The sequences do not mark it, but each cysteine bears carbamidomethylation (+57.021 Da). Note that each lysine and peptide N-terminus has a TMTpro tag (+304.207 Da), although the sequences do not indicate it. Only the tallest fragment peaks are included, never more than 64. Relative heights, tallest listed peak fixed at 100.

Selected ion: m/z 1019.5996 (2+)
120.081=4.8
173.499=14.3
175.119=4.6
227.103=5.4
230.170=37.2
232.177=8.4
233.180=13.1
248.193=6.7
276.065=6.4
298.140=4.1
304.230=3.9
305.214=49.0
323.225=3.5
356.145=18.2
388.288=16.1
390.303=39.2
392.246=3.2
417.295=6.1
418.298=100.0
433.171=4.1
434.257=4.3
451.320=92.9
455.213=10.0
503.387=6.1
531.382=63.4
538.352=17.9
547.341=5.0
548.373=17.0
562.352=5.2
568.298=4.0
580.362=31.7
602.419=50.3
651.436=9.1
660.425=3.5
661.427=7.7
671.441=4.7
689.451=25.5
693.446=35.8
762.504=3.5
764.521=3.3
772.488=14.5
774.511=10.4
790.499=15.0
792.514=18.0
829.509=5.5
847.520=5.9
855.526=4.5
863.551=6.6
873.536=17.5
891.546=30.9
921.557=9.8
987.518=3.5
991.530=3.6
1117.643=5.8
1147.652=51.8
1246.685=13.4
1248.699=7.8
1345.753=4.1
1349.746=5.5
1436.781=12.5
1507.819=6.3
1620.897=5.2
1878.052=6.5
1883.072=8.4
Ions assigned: y1 (451.320); y2 (580.362); y3 (693.446); y4 (792.514); y5 (921.557); y7 (1147.652); y8 (1248.699); y9 (1349.746); y10 (1436.781); y11 (1507.819); y12 (1620.897); b1 (418.298); b2 (531.382); b3 (602.419); b4 (689.451); b5 (790.499); b6 (891.546); b8 (1117.643); b9 (1246.685); b10 (1345.753); y2-H2O (562.352); y4-H2O (774.511); b4-H2O (671.441); b5-H2O (772.488); b6-H2O (873.536); a1 (390.303); a2 (503.387); a5 (762.504); a6 (863.551); int. PE (227.103); int. PEE (356.145); int. PEEV (455.213); int. PEEVL (568.298); tag ion (305.214)
Top hit: LLASTTPEEVLEK, 99%
Mods: only the fixed ones; Mass error: -0.4 ppm; Bonds covered: 11 of 12; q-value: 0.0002; Neutral mass: 2037.185 Da; Stretches of unproven order: P7-E8

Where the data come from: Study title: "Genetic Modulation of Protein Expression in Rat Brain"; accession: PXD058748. Sample: Rattus norvegicus. Conditions of this sample: material: whole brain. The protease used was trypsin. MS instrument: Orbitrap Fusion | fragmentation: HCD.